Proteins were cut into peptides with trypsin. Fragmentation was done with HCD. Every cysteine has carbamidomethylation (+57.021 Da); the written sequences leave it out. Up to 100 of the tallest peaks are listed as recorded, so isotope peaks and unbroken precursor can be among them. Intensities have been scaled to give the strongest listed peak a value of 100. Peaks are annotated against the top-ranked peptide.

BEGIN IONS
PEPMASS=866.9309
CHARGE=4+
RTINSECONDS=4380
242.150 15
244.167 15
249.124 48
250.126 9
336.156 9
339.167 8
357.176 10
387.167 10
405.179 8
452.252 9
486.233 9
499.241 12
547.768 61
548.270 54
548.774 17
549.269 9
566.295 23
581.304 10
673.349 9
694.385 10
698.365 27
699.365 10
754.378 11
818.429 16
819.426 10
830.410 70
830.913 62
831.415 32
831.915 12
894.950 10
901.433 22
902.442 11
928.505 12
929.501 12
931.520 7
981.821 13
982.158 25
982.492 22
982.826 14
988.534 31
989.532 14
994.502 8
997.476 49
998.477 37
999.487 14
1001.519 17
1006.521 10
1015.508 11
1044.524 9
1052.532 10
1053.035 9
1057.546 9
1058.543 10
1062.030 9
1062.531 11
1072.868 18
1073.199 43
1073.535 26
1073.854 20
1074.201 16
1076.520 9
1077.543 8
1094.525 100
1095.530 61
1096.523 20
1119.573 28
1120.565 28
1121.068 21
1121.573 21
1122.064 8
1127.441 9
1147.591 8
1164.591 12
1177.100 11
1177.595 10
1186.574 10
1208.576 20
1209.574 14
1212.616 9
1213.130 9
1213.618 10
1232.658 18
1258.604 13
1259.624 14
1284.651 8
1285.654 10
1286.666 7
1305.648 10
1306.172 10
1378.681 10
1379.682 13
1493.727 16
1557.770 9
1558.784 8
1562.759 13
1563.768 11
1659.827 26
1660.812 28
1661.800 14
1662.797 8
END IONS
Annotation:
249.12 b2
250.13 b2 isotope
336.16 b3
339.17 internal-PPSG
405.18 b4-H2O
452.25 internal-PPSGL
499.24 y8++
547.77 y9++
548.27 y9++ isotope
548.77 y9++ 2nd isotope
566.30 internal-PPSGLN
698.37 y5
699.37 y5 isotope
830.41 y15++
830.91 y15++ isotope
831.42 y15++ 2nd isotope
831.92 y15++ 3rd isotope
981.82 y26+++
982.16 y26+++ isotope
982.49 y26+++ 2nd isotope
982.83 y26+++ 3rd isotope
994.50 y18++
997.48 y8
998.48 y8 isotope
999.49 y8 2nd isotope
1072.87 y29+++
1073.20 y29+++ isotope
1073.54 y29+++ 2nd isotope
1076.52 y9-H2O
1094.53 y9
1095.53 y9 isotope
1177.10 y21++
1177.60 y21++ isotope
1208.58 y10
1209.57 y10 isotope
1212.62 y22++
1305.65 y23++
1378.68 y12
1379.68 y12 isotope
1562.76 y14
1563.77 y14 isotope
1659.83 y15
Shortlist:
1. TFSSVGEFWALHDSIKPPSGLNPPSDYNVFR (prob. 99%)
Formula: C160H230N40O47 | Observed mass: 3463.694 Da | Order not shown by the fragments: T1-F2, S4-V5, G6-F8, L11-D13, S14-K16, P18-S19, G20-L21, P24-D26, Y27-R31